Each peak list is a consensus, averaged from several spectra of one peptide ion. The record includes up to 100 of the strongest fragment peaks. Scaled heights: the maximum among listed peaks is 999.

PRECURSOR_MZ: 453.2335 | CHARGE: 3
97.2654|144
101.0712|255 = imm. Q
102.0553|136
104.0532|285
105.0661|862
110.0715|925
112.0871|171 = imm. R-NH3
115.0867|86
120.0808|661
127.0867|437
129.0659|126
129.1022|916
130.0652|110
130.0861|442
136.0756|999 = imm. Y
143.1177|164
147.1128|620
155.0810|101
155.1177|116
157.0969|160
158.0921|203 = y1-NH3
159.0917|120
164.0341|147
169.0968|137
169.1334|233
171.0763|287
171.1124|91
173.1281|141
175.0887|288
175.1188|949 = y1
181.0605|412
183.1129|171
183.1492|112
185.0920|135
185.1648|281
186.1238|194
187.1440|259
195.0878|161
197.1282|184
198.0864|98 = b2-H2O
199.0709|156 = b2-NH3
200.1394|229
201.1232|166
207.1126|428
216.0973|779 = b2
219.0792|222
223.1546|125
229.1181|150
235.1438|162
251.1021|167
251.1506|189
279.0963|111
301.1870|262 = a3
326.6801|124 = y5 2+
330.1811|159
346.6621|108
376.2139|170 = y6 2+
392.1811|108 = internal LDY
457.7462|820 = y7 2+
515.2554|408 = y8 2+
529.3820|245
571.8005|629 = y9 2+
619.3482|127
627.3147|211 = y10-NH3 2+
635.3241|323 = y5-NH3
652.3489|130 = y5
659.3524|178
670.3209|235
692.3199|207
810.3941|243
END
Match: SQLDYVSAYRR
Reliability: high
Molecular formula: C59H92N18O19 | Matched intensity: 34% | Source protein: Type I restriction enzyme EcoKI endonuclease subunit (hsdR, P08956) | Location: 595-605 | Taxon: Escherichia coli | Residues the ladder does not order: S1-Q2, S7-R10

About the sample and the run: The sample was obtained from Escherichia coli. Precursor fragmentation: HCD.